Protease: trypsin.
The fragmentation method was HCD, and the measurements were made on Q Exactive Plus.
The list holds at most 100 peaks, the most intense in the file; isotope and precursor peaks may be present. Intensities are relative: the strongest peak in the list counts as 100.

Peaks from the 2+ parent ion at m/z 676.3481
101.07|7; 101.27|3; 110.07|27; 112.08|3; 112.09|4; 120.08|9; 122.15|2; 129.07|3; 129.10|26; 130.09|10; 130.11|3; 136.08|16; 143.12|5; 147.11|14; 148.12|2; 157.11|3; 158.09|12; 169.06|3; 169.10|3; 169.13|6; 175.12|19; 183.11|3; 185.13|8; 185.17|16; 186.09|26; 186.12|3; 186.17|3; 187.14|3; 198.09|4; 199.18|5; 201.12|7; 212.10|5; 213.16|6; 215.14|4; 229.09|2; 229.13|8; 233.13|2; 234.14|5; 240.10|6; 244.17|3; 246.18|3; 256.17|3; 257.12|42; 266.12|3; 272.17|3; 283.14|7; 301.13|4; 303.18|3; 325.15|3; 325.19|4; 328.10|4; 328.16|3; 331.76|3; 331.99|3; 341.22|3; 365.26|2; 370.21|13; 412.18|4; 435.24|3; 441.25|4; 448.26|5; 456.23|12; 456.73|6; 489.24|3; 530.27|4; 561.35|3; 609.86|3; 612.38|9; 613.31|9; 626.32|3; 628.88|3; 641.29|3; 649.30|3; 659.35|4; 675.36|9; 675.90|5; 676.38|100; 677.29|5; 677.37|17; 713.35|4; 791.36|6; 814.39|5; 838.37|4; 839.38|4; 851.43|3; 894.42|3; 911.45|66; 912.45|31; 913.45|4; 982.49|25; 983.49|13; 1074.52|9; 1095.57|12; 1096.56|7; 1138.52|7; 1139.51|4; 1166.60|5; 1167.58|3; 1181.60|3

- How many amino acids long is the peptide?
  A total of 12 residues.

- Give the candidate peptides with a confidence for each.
  NAALAPTSWHQR
Confidence: 0.99

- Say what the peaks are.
  101.07: imm Q; 110.07: imm H; 112.09: imm R-NH3; 157.11: y1-H2O; 158.09: a2; 169.06: b2-NH3; 169.10: int. AP; 175.12: y1; 185.13: int. AL; 186.09: b2; 229.13: a3; 240.10: b3-NH3; 256.17: int. AAL; 257.12: b3; 266.12: int. HQ; 303.18: y2; 370.21: b4; 441.25: b5; 456.23: y7^2; 456.73: y7^2 isotope; 626.32: y4; 713.35: y5; 814.39: y6; 894.42: y7-NH3; 911.45: y7; 912.45: y7 isotope; 913.45: y7 2nd isotope; 982.49: y8; 983.49: y8 isotope; 1095.57: y9; 1166.60: y10

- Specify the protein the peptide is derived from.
  Protein cordon-bleu (COBL, O75128), residues 680 to 691.

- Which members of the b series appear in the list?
  b2, b3, b4 and b5.

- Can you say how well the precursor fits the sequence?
  Error in ppm: +1.7 (calculated m/z 676.3469).